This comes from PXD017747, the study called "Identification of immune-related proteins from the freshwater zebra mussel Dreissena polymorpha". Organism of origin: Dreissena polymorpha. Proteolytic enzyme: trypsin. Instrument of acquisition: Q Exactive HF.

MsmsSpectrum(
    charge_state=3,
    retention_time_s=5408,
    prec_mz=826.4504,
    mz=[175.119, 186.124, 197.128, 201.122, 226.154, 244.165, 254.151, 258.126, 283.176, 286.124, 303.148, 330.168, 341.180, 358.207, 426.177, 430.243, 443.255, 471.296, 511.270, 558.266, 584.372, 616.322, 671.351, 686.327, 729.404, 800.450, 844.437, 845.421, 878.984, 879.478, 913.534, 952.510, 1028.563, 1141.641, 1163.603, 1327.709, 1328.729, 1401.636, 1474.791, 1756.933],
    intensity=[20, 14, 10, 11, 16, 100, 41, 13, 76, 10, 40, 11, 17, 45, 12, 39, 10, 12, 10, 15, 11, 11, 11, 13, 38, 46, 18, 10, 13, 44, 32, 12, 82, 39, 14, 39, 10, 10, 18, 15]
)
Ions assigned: y2 (244.165), y3 (358.207), y4 (471.296), y5 (584.372), y7 (800.450), y8 (913.534), y9 (1028.563), y10 (1141.641), y11 (1327.709), y12 (1474.791), y15 (1756.933), y15^2+ (878.984), y16^2+ (952.510), y2-H2O (226.154), y3-NH3 (341.180), int GK (186.124), int PGK (283.176), int DIT (330.168), int FPGK (430.243), int PGKFW (616.322), int PGKFWL (729.404)
Match: TNSGTIFPGKFWLDITDLLNPK (high)
Chemical formula: C116H177N27O33
Calculated mass: 2476.3002 Da
Error: +11.8 ppm
Bonds covered: 12 of 21
Cleavage: one end was not made by the enzyme